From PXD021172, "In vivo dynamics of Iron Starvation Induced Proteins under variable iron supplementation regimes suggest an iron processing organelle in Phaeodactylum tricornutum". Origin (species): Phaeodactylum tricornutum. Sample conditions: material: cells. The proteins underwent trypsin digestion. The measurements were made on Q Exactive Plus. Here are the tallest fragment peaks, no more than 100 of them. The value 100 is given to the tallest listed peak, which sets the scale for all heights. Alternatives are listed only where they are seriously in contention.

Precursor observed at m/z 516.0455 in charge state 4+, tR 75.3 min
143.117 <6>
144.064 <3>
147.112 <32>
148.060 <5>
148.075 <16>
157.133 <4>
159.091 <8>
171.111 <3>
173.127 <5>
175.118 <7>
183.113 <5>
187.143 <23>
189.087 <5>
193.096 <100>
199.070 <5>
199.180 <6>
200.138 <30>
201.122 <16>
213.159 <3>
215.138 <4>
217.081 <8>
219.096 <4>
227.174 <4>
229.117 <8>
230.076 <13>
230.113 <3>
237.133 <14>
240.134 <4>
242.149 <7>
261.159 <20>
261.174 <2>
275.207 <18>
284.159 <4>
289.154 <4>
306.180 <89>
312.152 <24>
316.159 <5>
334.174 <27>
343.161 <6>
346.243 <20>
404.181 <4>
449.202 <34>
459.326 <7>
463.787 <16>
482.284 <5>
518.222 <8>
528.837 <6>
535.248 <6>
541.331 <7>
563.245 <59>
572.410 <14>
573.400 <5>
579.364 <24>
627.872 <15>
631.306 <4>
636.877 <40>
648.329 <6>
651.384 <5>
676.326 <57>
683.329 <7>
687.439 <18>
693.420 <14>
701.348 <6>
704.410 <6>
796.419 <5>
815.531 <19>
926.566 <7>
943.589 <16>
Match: (+57.02)-YIDNLLDTIQKDLLAKK
Conf.: likely, 75%
Measured neutral mass: 2060.153 Da
Fragment matches: y1 (147.112), y2 (275.207), y3 (346.243), y4 (459.326), y5 (572.410), y6 (687.439), y7 (815.531), y8 (943.589), y9^2+ (528.837), y10^2+ (579.364), y11^2+ (636.877), y12^2+ (693.420), b2 (334.174), b3 (449.202), b4 (563.245), b5 (676.326), y8-NH3 (926.566), y8-NH3^2+ (463.787), y11-H2O^2+ (627.872), a1 (193.096), a2 (306.180), a4 (535.248), a5 (648.329), int TI-CO (187.143), int DT-CO (189.087), int DT-H2O (199.070), int LL-CO (199.180), int AK (200.138), int ID-CO (201.122), int TI (215.138), int DT (217.081), int LL (227.174), int ID (229.117), int DN (230.076), int IQ (242.149), int IDN (343.161)